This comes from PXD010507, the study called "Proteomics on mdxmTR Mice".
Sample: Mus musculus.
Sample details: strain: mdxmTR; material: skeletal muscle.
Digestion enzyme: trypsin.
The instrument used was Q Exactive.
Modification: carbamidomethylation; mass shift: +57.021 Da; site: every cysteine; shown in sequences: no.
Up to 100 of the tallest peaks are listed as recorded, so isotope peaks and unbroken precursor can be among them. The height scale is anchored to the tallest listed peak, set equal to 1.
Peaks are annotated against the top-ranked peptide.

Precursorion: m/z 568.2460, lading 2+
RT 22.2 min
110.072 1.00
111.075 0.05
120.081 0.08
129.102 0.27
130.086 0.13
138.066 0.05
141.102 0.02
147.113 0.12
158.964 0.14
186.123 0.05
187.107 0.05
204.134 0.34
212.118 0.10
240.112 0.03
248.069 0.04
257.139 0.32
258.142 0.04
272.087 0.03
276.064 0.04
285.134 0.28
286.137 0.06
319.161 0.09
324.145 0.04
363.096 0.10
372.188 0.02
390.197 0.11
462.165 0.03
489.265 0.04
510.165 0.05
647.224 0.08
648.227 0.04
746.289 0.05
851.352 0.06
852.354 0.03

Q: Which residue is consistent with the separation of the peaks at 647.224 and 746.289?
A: They sit 99.065 apart, and that matches valine (V) (residue mass 99.068).

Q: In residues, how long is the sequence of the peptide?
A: It has 10 residues.

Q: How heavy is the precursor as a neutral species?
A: Multiplying (m/z − 1.00728) by 2 gives a neutral mass of 1134.477 Da.

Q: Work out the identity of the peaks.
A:
imm H: 110.072
imm H M+1: 111.075
imm F: 120.081
y1-H2O: 129.102
y1-NH3: 130.086
y1: 147.113
y2-H2O: 186.123
y2-NH3: 187.107
y2: 204.134
internal SC: 248.069
a2: 257.139
a2 M+1: 258.142
internal CD: 276.064
b2: 285.134
internal DVA: 286.137
y3: 319.161
internal SCD: 363.096
y4-H2O: 372.188
y4: 390.197
internal SCDV: 462.165
y5: 489.265
internal FSCD: 510.165
b5: 647.224
b5 M+1: 648.227
b6: 746.289
y8: 851.352
y8 M+1: 852.354

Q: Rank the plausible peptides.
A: HFSCDVADGK
Posterior probability: 0.99
Other possibilities: none found

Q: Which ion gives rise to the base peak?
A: Ion: imm H. m/z: 110.072. Corresponds to the immonium ion of histidine.

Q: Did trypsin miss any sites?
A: The peptide contains none.

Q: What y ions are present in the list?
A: y1, y2, y3, y4, y5 and y8.

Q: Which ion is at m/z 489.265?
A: m/z: 489.265 | Ion: y5 | Description: the last 5 residues (VADGK), charge 1+